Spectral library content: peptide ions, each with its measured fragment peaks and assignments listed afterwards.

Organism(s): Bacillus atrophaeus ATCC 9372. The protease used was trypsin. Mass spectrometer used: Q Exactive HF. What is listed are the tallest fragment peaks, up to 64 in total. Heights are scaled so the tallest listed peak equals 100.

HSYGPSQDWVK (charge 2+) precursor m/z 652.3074
97.115=6%
110.063=8%
110.071=100% <imm. H>
129.102=22% <y1-H2O>
130.065=9%
130.086=13% <y1-NH3>
132.120=5%
136.076=11% <imm. Y>
147.113=32% <y1>
155.151=6%
159.091=20% <imm. W>
159.219=5%
175.118=12%
183.143=5%
197.103=8% <a2>
207.087=5% <b2-H2O>
225.098=63% <b2>
245.124=6%
246.181=11% <y2>
303.426=6%
340.143=14%
343.090=7%
352.138=6%
355.066=12%
371.084=8%
373.083=7%
388.156=7% <b3>
408.187=11%
432.259=14% <y3>
496.396=5%
498.689=6%
538.296=36%
547.286=7% <y4>
635.302=9%
643.295=25% <parent-H2O^2>
854.349=9% <b8-H2O>
859.433=7% <y7>
872.349=27% <b8>
916.451=30% <y8>
931.491=8%
1058.416=12% <b9>
1079.517=34% <y9>
1080.507=10%
1166.538=23% <y10>
Estimated confidence: 99%

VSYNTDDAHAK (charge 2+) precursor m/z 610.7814
91.057=4%
99.636=3%
127.704=3%
136.076=15% <imm. Y>
159.112=4% <a2>
162.503=3%
165.610=2%
167.056=4%
187.108=4% <b2>
197.278=2%
221.084=10%
223.108=6%
239.095=24%
240.094=4%
281.053=3%
285.010=15%
299.062=22%
300.060=5%
303.475=3%
355.070=100%
355.209=3% <y3>
373.079=7%
415.036=7%
418.994=8%
656.291=4% <y6>
725.289=3%
740.705=3%
757.342=9% <y7>
787.326=3%
871.382=6% <y8>
1034.454=3% <y9>
1121.468=3% <y10>
Estimated confidence: 99%

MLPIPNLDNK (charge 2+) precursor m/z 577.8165
84.081=3% <imm. K-NH3>
86.097=9% <imm. L/I>
104.053=8% <imm. M>
110.071=2%
120.081=4%
129.102=8% <y1-H2O>
130.086=2% <y1-NH3>
147.113=3% <y1>
172.100=1%
172.115=15%
173.092=1%
183.149=61% <int. LP-CO>
211.144=24% <int. LP>
212.102=5% <int. PN>
217.136=55% <a2>
226.117=1%
245.131=14% <b2>
261.156=8% <y2>
263.103=4%
325.186=2% <int. IPN>
334.138=2%
338.146=1%
342.182=4% <b3>
350.683=9% <y6^2>
355.068=2%
376.183=3% <y3>
417.177=1%
440.213=10% <int. PNLD>
449.180=1%
455.754=5% <y8^2>
456.244=1%
463.290=1%
467.185=2%
489.265=4% <y4>
512.296=1% <y9^2>
537.230=1%
554.255=2% <int. PNLDN>
555.242=2%
562.262=2%
572.260=2%
580.270=2%
602.346=2%
603.306=2% <y5>
621.335=4%
650.349=2% <int. PIPNLD>
661.333=1%
682.350=3% <y6-H2O>
683.337=7% <y6-NH3>
700.361=100% <y6>
715.435=3%
720.401=3%
813.439=4% <y7>
821.449=2%
892.489=4% <y8-H2O>
893.479=3% <y8-NH3>
910.496=21% <y8>
1007.510=1%
1019.120=1%
Estimated confidence: 99%

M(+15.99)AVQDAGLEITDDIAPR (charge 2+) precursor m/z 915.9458
129.102=17%
157.542=8%
191.084=21% <a2>
219.079=56% <b2>
219.247=9%
226.120=14%
228.134=8% <int. VQ>
254.149=18% <b3-CH4SO>
272.171=24% <y2>
273.690=9%
292.942=10%
300.137=11% <b3-H2O>
318.147=94% <b3>
343.162=10% <int. VQD>
343.209=29% <y3>
456.291=33% <y4>
571.320=19% <y5>
772.340=11%
787.393=48% <y7>
900.475=32% <y8>
901.465=10%
1029.519=72% <y9>
1088.594=10%
1142.593=28% <y10>
1199.628=100% <y11>
1270.659=63% <y12>
1385.682=62% <y13>
1496.708=25% <y14-NH3>
1513.745=51% <y14>
1612.824=15% <y15>
Estimated confidence: 99%